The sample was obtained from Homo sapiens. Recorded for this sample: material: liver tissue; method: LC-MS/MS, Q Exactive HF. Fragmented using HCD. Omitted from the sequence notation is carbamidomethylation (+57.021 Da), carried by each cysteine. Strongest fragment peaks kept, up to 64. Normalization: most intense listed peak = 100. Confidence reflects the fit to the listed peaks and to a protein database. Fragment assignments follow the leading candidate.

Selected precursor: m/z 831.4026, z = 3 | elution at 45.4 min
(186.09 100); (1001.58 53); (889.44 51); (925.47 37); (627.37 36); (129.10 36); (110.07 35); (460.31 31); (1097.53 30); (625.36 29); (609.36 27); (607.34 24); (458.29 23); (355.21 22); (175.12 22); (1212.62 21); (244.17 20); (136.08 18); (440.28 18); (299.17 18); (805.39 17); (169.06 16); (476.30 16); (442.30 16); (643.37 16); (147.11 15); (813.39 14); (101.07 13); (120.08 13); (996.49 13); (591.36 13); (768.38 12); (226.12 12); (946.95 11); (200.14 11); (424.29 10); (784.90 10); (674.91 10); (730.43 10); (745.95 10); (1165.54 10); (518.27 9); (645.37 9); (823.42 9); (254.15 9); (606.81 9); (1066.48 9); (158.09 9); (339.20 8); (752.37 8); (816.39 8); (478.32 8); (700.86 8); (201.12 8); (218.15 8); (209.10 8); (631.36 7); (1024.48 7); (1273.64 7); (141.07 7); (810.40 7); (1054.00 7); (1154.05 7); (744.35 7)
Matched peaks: 147.11 (y1), 218.15 (y2), 355.21 (y3), 518.27 (y4), 631.36 (y5), 730.43 (y6), 1273.64 (y10), 805.39 (y13²⁺), 889.44 (y15²⁺), 946.95 (y16²⁺), 996.49 (y17²⁺), 1054.00 (y18²⁺), 1097.53 (y19²⁺), 1154.05 (y20²⁺), 186.09 (b2), 299.17 (b3), 129.10 (y1-H2O), 200.14 (y2-H2O), 201.12 (y2-NH3), 169.06 (b2-NH3), 158.09 (a2), 101.07 (imm. Q), 110.07 (imm. H), 136.08 (imm. Y)
Matches:
#1 ANISDVDPAHAQHYQDVLYHAK (prob. 0.99)
Modified residues: none
Formula: C110H162N32O35
Theoretical neutral mass: 2491.1880 Da
Mass error: -0.8 ppm
Backbone bonds with an ion: 14 of 21
Protein match: Ras GTPase-activating-like protein IQGAP2 (IQGAP2, Q13576)
Protein positions: 481-502
Measured neutral mass: 2491.186 Da
Order not fixed by the main ion series: A1-N2, P8-A9, H10-Q12, H13-D16